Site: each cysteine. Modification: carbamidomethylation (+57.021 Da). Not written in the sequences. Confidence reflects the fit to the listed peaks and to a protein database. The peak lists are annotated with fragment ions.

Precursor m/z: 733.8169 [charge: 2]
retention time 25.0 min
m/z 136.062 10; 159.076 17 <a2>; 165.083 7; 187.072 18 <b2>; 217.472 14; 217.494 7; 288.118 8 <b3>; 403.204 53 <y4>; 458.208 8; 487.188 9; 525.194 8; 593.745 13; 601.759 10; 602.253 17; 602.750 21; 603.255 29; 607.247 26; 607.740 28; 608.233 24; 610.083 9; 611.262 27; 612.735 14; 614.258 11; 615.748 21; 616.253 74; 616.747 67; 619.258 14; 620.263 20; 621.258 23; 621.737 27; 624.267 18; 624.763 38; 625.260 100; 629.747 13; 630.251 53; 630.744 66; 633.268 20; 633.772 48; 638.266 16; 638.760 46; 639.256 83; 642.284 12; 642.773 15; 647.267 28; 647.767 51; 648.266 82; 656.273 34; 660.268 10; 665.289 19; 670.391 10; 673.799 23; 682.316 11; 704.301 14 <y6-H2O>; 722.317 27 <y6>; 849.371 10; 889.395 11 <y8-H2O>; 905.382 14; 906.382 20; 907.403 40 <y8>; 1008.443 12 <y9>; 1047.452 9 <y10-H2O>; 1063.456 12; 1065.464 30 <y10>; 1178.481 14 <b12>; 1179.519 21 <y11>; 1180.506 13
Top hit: DATNGTGQTW(+31.99)GGNR
ID confidence: very likely, 85%
Monoisotopic mass: 1465.6182 Da; Mass error: +0.7 ppm; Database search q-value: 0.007; Protein match: Outer membrane protein (PBR_0331, D8DXY2); Organism: Segatella baroniae; Stretches of unproven order: D1-A2, G7-Q8, T9-W10, N13-R14

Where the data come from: Organism: Segatella baroniae B14. Prevotella bryantii B14 was grown anaerobically with or without monensin (ethanol vehicle control) and sampled over 72 h for label-free proteomics. The design compares monensin-treated and control cultures across time points, with triplicate cultures. Recorded for this sample: strain: B14; material: cells; medium: M2-B. Digestion enzyme: trypsin. Fragmentation: HCD; instrument: Q Exactive HF.